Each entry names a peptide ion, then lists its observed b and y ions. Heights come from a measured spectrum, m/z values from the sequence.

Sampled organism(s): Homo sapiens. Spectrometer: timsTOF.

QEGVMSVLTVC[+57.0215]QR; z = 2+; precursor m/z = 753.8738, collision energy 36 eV
1093.55 (Intensität 100) = y9
463.21 (Intensität 65) = y3
545.24 (Intensität 48) = b5
258.11 (Intensität 43) = b2
562.28 (Intensität 37) = y4
1204.57 (Intensität 35) = b11
962.51 (Intensität 33) = y8
663.32 (Intensität 32) = y5
776.41 (Intensität 27) = y6
632.27 (Intensität 23) = b6
875.48 (Intensität 21) = y7
1044.54 (Intensität 19) = b10
1249.64 (Intensität 18) = y11

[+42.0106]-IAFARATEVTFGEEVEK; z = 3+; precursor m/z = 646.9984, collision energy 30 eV
634.31 (Intensität 100) = y11^2
856.93 (Intensität 88) = y15^2
783.39 (Intensität 55) = y14^2
747.88 (Intensität 47) = y13^2
501.27 (Intensität 45) = b9^2
782.89 (Intensität 33) = b14^2
837.40 (Intensität 32) = y7
718.36 (Intensität 22) = b13^2
625.33 (Intensität 14) = b11^2
1001.54 (Intensität 8) = b9

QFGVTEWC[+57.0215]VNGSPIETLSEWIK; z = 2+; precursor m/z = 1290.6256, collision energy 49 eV
775.43 (Intensität 100) = y6
575.32 (Intensität 92) = y4
662.35 (Intensität 49) = y5
848.39 (Intensität 48) = b7
1359.72 (Intensität 34) = y12

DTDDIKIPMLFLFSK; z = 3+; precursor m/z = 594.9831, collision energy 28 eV
783.93 (Intensität 100) = y13^2
234.14 (Intensität 86) = y2
247.65 (Intensität 81) = y4^2
668.91 (Intensität 79) = y11^2
641.37 (Intensität 78) = y5
548.32 (Intensität 72) = y9^2
560.22 (Intensität 70) = b5
612.36 (Intensität 70) = y10^2
494.30 (Intensität 60) = y4
491.78 (Intensität 57) = y8^2
515.25 (Intensität 55) = b9^2
726.42 (Intensität 54) = y12^2
754.45 (Intensität 49) = y6
688.31 (Intensität 48) = b6
801.40 (Intensität 48) = b7
885.49 (Intensität 46) = y7
381.21 (Intensität 45) = y3
1142.58 (Intensität 40) = b10
449.73 (Intensität 39) = b8^2
1223.72 (Intensität 38) = y10
447.14 (Intensität 33) = b4
1029.49 (Intensität 29) = b9
982.54 (Intensität 22) = y8
1095.63 (Intensität 15) = y9

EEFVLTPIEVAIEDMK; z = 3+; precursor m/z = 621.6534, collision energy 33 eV
278.15 (Intensität 100) = y2
572.80 (Intensität 91) = y10^2
816.41 (Intensität 78) = b7
623.32 (Intensität 73) = y11^2
522.22 (Intensität 70) = y4
805.41 (Intensität 59) = y7
706.34 (Intensität 56) = y6
618.31 (Intensität 51) = b5
1047.54 (Intensität 47) = y9
934.46 (Intensität 44) = y8
719.36 (Intensität 40) = b6

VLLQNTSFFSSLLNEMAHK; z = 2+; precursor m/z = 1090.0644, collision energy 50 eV
1042.54 (Intensität 100) = y9
284.17 (Intensität 90) = y2
326.24 (Intensität 80) = b3
669.39 (Intensität 73) = b6
454.30 (Intensität 48) = b4
355.21 (Intensität 45) = y3
1129.57 (Intensität 44) = y10
568.35 (Intensität 41) = b5
842.42 (Intensität 41) = y7
729.33 (Intensität 40) = y6
1423.70 (Intensität 34) = y12
1276.64 (Intensität 28) = y11
955.50 (Intensität 25) = y8
1510.74 (Intensität 22) = y13

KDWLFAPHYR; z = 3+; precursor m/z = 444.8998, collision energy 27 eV
572.29 (Intensität 100) = y4
761.40 (Intensität 46) = b6
543.29 (Intensität 45) = b4
579.79 (Intensität 45) = b9^2
790.40 (Intensität 45) = y6
238.12 (Intensität 44) = y3^2
643.33 (Intensität 44) = y5
322.17 (Intensität 41) = y5^2
602.80 (Intensität 41) = y9^2
452.25 (Intensität 39) = y7^2
338.18 (Intensität 39) = y2
430.21 (Intensität 38) = b3
858.45 (Intensität 33) = b7
498.26 (Intensität 33) = b8^2
286.65 (Intensität 29) = y4^2
475.24 (Intensität 29) = y3
545.29 (Intensität 24) = y8^2
244.13 (Intensität 23) = b2
903.48 (Intensität 21) = y7
690.36 (Intensität 14) = b5

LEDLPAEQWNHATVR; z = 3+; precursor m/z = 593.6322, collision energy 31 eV
711.37 (Intensität 100) = y12^2
768.88 (Intensität 91) = y13^2
654.83 (Intensität 86) = y11^2
442.23 (Intensität 83) = y7^2
375.24 (Intensität 77) = y3
358.16 (Intensität 73) = b3
606.30 (Intensität 69) = y10^2
583.33 (Intensität 61) = y5
697.37 (Intensität 52) = y6
883.45 (Intensität 52) = y7
833.40 (Intensität 50) = y14^2
471.24 (Intensität 45) = b4
570.78 (Intensität 44) = y9^2
1308.64 (Intensität 39) = y11
1011.51 (Intensität 29) = y8
446.27 (Intensität 28) = y4
1211.59 (Intensität 24) = y10

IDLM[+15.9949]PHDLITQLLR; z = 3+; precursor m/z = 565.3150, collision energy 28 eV
603.35 (Intensität 100) = y10^2
733.41 (Intensität 88) = y12^2
532.78 (Intensität 57) = b9^2
529.35 (Intensität 56) = y4
743.48 (Intensität 46) = y6
676.87 (Intensität 43) = y11^2
229.12 (Intensität 41) = b2
790.93 (Intensität 40) = y13^2
971.59 (Intensität 32) = y8
1205.70 (Intensität 32) = y10
489.24 (Intensität 24) = b4
630.39 (Intensität 24) = y5

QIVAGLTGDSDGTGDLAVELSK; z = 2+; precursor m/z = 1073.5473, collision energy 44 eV
1032.56 (Intensität 100) = y10
931.51 (Intensität 85) = y9
683.41 (Intensität 82) = b7
469.28 (Intensität 76) = b5
759.46 (Intensität 73) = y7
855.46 (Intensität 58) = b9
942.49 (Intensität 54) = b10
1564.73 (Intensität 49) = y16
476.27 (Intensität 46) = y4
646.38 (Intensität 44) = y6
740.43 (Intensität 44) = b8
582.36 (Intensität 43) = b6
1291.64 (Intensität 42) = y13
1089.58 (Intensität 41) = y11
1463.69 (Intensität 34) = y15
1406.66 (Intensität 27) = y14
1204.61 (Intensität 26) = y12